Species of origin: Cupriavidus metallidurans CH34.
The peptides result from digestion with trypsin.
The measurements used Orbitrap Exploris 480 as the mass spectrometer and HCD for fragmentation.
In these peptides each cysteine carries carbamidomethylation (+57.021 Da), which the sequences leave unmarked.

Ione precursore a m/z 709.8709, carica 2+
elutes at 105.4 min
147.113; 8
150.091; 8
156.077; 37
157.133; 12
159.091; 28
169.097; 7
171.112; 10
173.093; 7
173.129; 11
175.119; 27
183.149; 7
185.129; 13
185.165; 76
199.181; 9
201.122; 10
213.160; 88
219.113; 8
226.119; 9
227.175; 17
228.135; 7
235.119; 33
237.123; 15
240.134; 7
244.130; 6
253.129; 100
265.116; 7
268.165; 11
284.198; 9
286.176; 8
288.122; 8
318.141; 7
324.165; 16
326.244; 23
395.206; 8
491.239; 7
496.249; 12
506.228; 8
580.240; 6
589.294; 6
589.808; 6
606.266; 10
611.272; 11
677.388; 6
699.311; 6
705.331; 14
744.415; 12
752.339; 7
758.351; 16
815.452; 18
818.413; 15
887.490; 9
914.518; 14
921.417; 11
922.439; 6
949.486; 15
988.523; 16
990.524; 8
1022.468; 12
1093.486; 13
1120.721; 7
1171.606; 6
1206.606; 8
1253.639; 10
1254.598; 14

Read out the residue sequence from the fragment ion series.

The 2+ precursor ion, m/z 709.8709, has neutral mass 1417.727 Da.

y-ion series, C-terminus onward, starting at 19.018 (water plus a proton):
y1 156.077: +137.059 = H
y2 253.129: +97.052 = P
y3 324.165: +71.036 = A
y4 395.206: +71.041 = A
y5 496.249: +101.043 = T
y6 611.272: +115.023 = D
y7 758.351: +147.079 = F
y8 921.417: +163.066 = Y
y9 1022.468: +101.051 = T
y10 1093.486: +71.018 = A
Spacing between the final y ion and MH+: 325.25 = residues left unassigned

b series read N-terminus first; origin at a proton (1.007):
b2 213.160: +212.153 = a gap that fits L/I + V (order open)
b3 326.244: +113.084 = L/I

Sequence with mass gaps: [gap 212.153]LATYFDTAAPH. L stands for leucine or isoleucine, which have the same mass.

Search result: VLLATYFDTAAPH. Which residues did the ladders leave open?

- VL: calculated 212.152, observed 212.153
Calculated mass 1417.724 Da; observed 1417.727 Da.

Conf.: secure
Fragment matches: y2 (253.129), b2 (213.160), a2 (185.165), y1 (156.077), y2-18 (235.119), b3 (326.244), LL internal (227.175), y3 (324.165), y7 (758.351), TY-28 internal (237.123), LA internal (185.129), y10 (1093.486), y9 (1022.468), LA-28 internal (157.133), y5 (496.249), y6 (611.272), LAT-18 internal (268.165), y8 (921.417), LL-28 internal (199.181), TAA-18 internal (226.119), y4 (395.206), LAT internal (286.176), AP internal (169.097), TY internal (265.116), AT internal (173.093), AAP internal (240.134), TAA internal (244.130)